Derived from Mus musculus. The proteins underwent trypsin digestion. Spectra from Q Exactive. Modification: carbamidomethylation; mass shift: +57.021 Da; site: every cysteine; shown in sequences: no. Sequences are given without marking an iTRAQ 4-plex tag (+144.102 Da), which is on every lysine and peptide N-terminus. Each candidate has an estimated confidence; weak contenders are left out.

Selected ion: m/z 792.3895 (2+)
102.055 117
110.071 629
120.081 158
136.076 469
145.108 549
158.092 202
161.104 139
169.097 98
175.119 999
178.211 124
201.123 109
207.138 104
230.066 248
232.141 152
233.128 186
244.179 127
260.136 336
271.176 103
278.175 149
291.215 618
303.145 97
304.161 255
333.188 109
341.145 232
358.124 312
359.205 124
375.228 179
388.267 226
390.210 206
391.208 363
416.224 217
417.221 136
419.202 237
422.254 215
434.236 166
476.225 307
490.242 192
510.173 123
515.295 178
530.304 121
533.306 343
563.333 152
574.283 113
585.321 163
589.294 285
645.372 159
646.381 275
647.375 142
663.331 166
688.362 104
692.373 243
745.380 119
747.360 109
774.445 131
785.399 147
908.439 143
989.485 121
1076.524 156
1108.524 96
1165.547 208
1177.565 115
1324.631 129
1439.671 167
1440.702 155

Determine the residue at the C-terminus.
That is arginine (R).

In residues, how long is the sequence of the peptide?
Number of residues: 12.

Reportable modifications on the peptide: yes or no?
The answer is no.

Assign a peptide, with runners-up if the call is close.
DFTSLENTVEER [99%]

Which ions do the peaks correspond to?
175.12: y1+
145.11: intact tag
260.14: b1+
589.29: y10++
304.16: y2+
158.09: y1-NH3+
490.24: b3-H2O+
120.08: imm F
1076.52: y9+
232.14: a1+
1324.63: y11+
989.49: y8+
102.06: imm E
1177.57: y10+
747.36: y6+